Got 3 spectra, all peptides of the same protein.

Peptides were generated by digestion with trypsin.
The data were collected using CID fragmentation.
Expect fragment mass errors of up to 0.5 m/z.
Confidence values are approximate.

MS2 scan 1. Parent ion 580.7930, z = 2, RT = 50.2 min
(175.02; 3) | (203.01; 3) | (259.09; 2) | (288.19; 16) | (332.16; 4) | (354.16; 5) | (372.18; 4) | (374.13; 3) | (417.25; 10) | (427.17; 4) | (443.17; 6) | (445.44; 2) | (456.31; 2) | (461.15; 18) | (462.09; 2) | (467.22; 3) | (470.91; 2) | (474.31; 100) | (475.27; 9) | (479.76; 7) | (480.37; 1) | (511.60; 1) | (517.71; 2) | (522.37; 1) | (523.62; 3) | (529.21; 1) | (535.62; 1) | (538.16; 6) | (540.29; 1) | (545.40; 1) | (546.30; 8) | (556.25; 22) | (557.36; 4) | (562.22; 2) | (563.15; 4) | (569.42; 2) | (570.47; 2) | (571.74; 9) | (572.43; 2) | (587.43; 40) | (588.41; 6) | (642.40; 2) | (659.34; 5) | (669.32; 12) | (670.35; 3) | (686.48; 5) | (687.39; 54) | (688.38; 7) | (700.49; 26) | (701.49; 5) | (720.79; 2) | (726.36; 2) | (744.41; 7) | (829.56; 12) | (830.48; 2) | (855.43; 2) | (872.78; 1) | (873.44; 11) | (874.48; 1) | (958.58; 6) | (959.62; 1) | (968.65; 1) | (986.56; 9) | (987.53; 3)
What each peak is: 203.01 is b2, 288.19 is y2, 332.16 is b3, 417.25 is y3, 443.17 is b4-H2O, 456.31 is y4-H2O, 461.15 is b4, 462.09 is b4 M+1, 474.31 is y4, 475.27 is y4 M+1, 546.30 is a5, 556.25 is b5-H2O, 557.36 is b5-H2O M+1, 570.47 is y5-NH3, 571.74 is parent-H2O++, 587.43 is y5, 588.41 is y5 M+1, 659.34 is a6, 669.32 is b6-H2O, 670.35 is b6-H2O M+1, 687.39 is b6, 688.38 is b6 M+1, 700.49 is y6, 701.49 is y6 M+1, 726.36 is b7-H2O, 744.41 is b7, 829.56 is y7, 830.48 is y7 M+1, 855.43 is b8-H2O, 873.44 is b8, 874.48 is b8 M+1, 958.58 is y8, 959.62 is y8 M+1, 986.56 is b9, 987.53 is b9 M+1
Best match: SDEEILGEIR
Confidence: 99%

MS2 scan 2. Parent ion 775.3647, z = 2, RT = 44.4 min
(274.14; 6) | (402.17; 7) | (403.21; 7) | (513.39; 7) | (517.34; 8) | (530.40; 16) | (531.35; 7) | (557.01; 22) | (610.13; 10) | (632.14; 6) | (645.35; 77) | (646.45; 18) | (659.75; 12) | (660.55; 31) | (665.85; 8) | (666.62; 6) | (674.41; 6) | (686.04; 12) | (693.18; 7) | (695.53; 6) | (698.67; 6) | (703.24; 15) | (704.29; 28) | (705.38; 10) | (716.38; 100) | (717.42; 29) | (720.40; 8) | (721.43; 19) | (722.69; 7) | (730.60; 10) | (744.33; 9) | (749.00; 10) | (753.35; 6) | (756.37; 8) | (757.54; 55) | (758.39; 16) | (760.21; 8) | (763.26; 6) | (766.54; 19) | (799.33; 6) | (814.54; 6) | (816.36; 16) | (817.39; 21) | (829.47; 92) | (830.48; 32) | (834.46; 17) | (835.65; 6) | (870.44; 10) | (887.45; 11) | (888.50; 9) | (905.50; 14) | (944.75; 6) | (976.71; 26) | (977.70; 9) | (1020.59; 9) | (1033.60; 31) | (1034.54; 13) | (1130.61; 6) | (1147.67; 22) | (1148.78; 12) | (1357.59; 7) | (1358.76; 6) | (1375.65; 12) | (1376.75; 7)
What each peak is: 274.14 is y2, 403.21 is b4, 513.39 is y4-NH3, 517.34 is b5 or y9++, 530.40 is y4, 531.35 is y4 M+1, 610.13 is y11++, 645.35 is y5, 646.45 is y5 M+1, 674.41 is y12++, 704.29 is b7-NH3, 705.38 is b7-NH3 M+1, 716.38 is y6, 717.42 is y6 M+1, 721.43 is b7, 766.54 is parent-H2O++, 816.36 is b8-H2O, 817.39 is b8-NH3, 829.47 is y7, 830.48 is y7 M+1, 834.46 is b8, 835.65 is b8 M+1, 887.45 is b9-H2O, 905.50 is b9, 976.71 is y8, 977.70 is y8 M+1, 1020.59 is b10, 1033.60 is y9, 1034.54 is y9 M+1, 1147.67 is y10, 1148.78 is y10 M+1, 1357.59 is b13-H2O, 1375.65 is b13, 1376.75 is b13 M+1
Best match: SDEANGFLADQQVR
Confidence: 99%

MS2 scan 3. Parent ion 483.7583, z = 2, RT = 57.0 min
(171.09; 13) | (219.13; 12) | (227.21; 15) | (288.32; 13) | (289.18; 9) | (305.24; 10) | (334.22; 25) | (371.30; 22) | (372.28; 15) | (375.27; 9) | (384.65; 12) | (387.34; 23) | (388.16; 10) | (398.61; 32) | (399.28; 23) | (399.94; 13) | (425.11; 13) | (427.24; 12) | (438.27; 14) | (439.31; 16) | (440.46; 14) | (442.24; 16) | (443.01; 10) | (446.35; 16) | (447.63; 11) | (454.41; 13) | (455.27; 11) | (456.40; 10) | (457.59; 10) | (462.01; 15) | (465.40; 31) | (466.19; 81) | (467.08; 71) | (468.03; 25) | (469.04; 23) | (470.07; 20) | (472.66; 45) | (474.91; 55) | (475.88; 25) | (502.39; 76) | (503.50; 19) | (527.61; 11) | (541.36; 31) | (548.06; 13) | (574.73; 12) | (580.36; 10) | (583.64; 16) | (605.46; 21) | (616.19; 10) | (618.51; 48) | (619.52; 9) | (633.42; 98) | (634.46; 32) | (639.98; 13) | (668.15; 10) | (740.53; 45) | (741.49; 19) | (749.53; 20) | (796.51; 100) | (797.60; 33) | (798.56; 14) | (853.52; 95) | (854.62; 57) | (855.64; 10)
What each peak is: 171.09 is b2, 288.32 is y2, 334.22 is b3, 387.34 is y3, 465.40 is b4, 474.91 is parent-H2O++, 502.39 is y4, 503.50 is y4 M+1, 580.36 is b5, 633.42 is y5, 634.46 is y5 M+1, 796.51 is y6, 797.60 is y6 M+1, 853.52 is y7, 854.62 is y7 M+1
Best match: IGYMDVLR
Confidence: 99%

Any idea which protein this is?
Type VII secretion protein EssC, C-terminal domain-containing protein (SAMN02745229_00377, A0A1M5SRS4, Butyrivibrio fibrisolvens).